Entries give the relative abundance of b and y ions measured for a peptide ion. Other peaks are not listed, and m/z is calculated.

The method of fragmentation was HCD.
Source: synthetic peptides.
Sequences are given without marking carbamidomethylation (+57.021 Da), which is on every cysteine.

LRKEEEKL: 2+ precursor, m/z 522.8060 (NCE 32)
mz 132.102 intens 50 y1
mz 260.197 intens 160 y2
mz 389.239 intens 40 y3
mz 457.259 intens 1000 b7 2+
mz 466.264 intens 390 y7 2+
mz 527.330 intens 90 b4
mz 656.373 intens 230 b5
mz 785.415 intens 700 b6
mz 913.510 intens 80 b7

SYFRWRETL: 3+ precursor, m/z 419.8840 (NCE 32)
mz 132.102 intens 90 y1
mz 233.150 intens 30 y2
mz 251.103 intens 30 b2
mz 430.741 intens 40 y6 2+
mz 448.730 intens 50 b6 2+
mz 504.275 intens 1000 y7 2+
mz 513.251 intens 40 b7 2+
mz 518.293 intens 30 y4
mz 563.775 intens 40 b8 2+
mz 585.806 intens 490 y8 2+
mz 704.373 intens 140 y5

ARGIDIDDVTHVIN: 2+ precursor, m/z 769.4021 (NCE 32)
mz 133.061 intens 40 y1
mz 228.146 intens 20 b2
mz 246.145 intens 20 y2
mz 398.251 intens 10 b4
mz 478.246 intens 10 b9 2+
mz 482.272 intens 60 y4
mz 513.278 intens 100 b5
mz 528.770 intens 110 b10 2+
mz 597.299 intens 1000 b11 2+
mz 626.362 intens 20 b6
mz 646.833 intens 550 b12 2+
mz 703.375 intens 120 b13 2+
mz 741.389 intens 100 b7
mz 856.416 intens 250 b8
mz 955.484 intens 140 b9
mz 1025.526 intens 20 y9
mz 1056.532 intens 490 b10
mz 1193.591 intens 70 b11

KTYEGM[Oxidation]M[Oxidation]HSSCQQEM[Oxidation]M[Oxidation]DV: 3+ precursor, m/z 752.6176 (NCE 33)
mz 118.086 intens 186 y1
mz 230.150 intens 186 b2
mz 233.113 intens 547 y2
mz 380.149 intens 581 y3
mz 393.213 intens 70 b3
mz 505.707 intens 128 b8 2+
mz 522.256 intens 163 b4
mz 527.184 intens 302 y4
mz 549.223 intens 163 b9 2+
mz 592.739 intens 186 b10 2+
mz 672.755 intens 523 b11 2+
mz 692.252 intens 267 y11 2+
mz 726.313 intens 81 b6
mz 736.784 intens 1000 b12 2+
mz 784.285 intens 58 y6
mz 800.813 intens 942 b13 2+
mz 865.334 intens 919 b14 2+
mz 938.852 intens 384 b15 2+
mz 1010.407 intens 93 b8
mz 1012.370 intens 81 b16 2+